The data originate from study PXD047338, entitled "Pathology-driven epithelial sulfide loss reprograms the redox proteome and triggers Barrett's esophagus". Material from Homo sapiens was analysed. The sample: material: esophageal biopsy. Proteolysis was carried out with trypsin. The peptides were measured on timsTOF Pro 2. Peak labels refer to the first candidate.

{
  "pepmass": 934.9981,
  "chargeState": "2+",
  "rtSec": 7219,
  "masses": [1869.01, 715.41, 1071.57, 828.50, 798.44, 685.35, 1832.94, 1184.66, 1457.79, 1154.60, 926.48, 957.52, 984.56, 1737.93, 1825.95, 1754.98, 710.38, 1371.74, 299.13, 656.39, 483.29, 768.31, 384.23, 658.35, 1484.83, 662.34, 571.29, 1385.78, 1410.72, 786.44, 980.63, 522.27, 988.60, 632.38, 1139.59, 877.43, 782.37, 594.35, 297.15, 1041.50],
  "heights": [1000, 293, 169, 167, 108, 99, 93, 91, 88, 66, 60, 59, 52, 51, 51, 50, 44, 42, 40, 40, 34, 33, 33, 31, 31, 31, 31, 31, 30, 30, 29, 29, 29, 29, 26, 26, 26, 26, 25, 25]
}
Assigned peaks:
715.41	y7
828.50	y8
957.52	y9
1071.57	y10
1184.66	y11
1457.79	y14
1754.98	y17
685.35	b8
798.44	b9
1154.60	b12
1737.93	y17-17
926.48	parent-17^2+
1869.01	parent
Top hit: GGPSLSSVLNELPSAATLR (prob. 90%)
Modified residues: none; Elemental formula: C80H137N23O28; Monoisotopic mass: 1868.0003 Da; Cleavages seen: 7 of 18; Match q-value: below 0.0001; Organism: Homo sapiens; Neutral mass: 1867.982 Da; Order taken from the database: P3-L5, S6-V8, P13-R19